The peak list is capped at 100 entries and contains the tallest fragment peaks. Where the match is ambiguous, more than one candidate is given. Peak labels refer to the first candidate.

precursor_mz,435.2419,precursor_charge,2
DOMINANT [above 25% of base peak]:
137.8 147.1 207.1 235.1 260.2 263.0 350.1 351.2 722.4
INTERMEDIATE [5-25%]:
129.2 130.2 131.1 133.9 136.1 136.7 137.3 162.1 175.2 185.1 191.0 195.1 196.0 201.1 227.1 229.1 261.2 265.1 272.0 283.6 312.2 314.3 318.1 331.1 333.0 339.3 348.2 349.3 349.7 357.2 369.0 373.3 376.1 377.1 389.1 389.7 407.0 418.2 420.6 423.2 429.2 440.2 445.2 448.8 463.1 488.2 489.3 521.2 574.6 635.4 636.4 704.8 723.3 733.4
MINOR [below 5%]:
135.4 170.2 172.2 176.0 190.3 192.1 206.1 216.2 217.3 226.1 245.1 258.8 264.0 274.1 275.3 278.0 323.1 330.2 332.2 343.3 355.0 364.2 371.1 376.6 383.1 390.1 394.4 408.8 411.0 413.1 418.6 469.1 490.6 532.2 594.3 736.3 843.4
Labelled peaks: 147.1 y1, 260.2 y2, 373.3 y3, 488.2 y4, 635.4 y5, 722.4 y6, 235.1 b2, 364.2 b3-H2O, 207.1 a2
Best match: FSFDILK [99%]
Elemental formula: C43H64N8O11; Calculated mass: 868.4695 Da; Precursor mass error: -0.2 ppm; Explained intensity: 24%; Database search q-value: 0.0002; Protein: Transcriptional regulator, GntR family (Tery_2504, Q111W3); Position in protein: 283-289; Measured neutral mass: 868.469 Da

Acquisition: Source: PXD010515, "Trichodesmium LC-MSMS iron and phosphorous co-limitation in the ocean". The sample originates from Trichodesmium erythraeum IMS101. Recorded for this sample: strain: IMS101. Proteolysis: trypsin. These spectra were measured on Orbitrap Fusion. Fragments were measured at unit resolution, so match them within 0.5 m/z.